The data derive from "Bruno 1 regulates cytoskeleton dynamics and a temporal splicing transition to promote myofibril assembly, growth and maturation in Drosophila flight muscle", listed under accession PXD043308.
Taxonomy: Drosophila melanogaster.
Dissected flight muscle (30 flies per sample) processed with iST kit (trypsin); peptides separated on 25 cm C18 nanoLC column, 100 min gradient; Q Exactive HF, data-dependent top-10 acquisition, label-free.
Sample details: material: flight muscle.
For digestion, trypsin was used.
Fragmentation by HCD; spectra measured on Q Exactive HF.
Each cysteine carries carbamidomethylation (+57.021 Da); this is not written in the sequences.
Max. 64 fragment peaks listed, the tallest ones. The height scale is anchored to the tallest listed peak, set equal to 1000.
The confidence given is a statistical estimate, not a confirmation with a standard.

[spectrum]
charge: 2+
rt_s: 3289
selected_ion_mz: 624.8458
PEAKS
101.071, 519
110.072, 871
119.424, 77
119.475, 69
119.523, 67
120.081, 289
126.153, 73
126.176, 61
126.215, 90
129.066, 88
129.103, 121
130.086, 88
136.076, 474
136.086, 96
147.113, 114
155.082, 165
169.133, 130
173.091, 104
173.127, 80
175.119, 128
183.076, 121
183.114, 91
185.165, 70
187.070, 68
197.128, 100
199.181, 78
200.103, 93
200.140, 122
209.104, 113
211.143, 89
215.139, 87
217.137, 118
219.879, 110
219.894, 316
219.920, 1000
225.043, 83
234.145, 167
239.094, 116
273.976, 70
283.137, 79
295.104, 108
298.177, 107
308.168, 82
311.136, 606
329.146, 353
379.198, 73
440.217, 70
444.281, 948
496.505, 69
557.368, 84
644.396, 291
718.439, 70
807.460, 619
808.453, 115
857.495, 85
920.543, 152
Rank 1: EAQIYSLPLSK
Probability correct: 0.99
Also possible: none close
Modifications: none; Formula: C57H93N13O18; Monoisotopic mass: 1247.6762 Da; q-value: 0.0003; Protein's organism: Drosophila melanogaster; Stretches of unproven order: E1-Q3, P8-L9
Peaks accounted for: immonium Q 101.071, y1-H2O+ 129.103, y1-NH3+ 130.086, immonium Y 136.076, y1+ 147.113, a2+ 173.091, b2-H2O+ 183.076, y2+ 234.145, internal-SLP 298.177, b3-H2O+ 311.136, b3+ 329.146, y4+ 444.281, y5+ 557.368, y6+ 644.396, y7+ 807.460, y8+ 920.543